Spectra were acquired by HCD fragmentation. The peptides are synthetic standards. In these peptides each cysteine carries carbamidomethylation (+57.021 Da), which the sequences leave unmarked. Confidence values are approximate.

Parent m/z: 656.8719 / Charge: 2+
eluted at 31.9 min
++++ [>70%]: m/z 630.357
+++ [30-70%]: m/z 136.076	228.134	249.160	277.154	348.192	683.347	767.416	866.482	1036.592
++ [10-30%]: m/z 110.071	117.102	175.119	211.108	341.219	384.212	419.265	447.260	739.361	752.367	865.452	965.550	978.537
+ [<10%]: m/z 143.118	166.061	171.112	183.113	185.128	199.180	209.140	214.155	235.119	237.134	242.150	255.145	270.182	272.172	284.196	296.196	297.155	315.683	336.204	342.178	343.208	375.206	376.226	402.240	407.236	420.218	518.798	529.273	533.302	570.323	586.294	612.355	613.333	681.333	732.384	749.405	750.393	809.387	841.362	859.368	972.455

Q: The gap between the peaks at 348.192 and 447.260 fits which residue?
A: The spacing comes out at 99.068. That corresponds to valine (V), residue mass 99.068.

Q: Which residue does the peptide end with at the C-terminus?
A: It is arginine (R).

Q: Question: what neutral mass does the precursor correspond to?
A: 1311.729 Da. Working: subtract the proton mass 1.00728 from the m/z, then multiply by 2.

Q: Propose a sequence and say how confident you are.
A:
1) YLAVVHPLSSAR (99%)

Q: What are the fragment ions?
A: 175.119 (y1), 420.218 (y4), 533.302 (y5), 630.357 (y6), 315.683 (y6 2+), 767.416 (y7), 384.212 (y7 2+), 866.482 (y8), 965.550 (y9), 1036.592 (y10), 518.798 (y10 2+), 277.154 (b2), 348.192 (b3), 447.260 (b4), 613.333 (y6-NH3), 749.405 (y7-H2O), 750.393 (y7-NH3), 375.206 (y7-H2O 2+), 249.160 (a2), 419.265 (a4), 143.118 (AV-CO internal), 171.112 (AV internal), 185.128 (LA internal), 209.140 (VH-CO internal), 235.119 (HP internal), 237.134 (VH internal), 270.182 (AVV internal), 284.196 (LAV internal), 336.204 (VVH internal), 110.071 (imm(H)), 136.076 (imm(Y))

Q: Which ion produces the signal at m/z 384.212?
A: The peak at m/z 384.212 comes from y7 2+, that is, the last 7 residues (HPLSSAR), charge 2+.

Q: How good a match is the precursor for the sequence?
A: Theory gives m/z 656.8722; the error is then -0.5 ppm.

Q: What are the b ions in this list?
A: b2, b3 and b4.

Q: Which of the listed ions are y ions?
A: y1, y4, y5, y6, y7, y8, y9 and y10.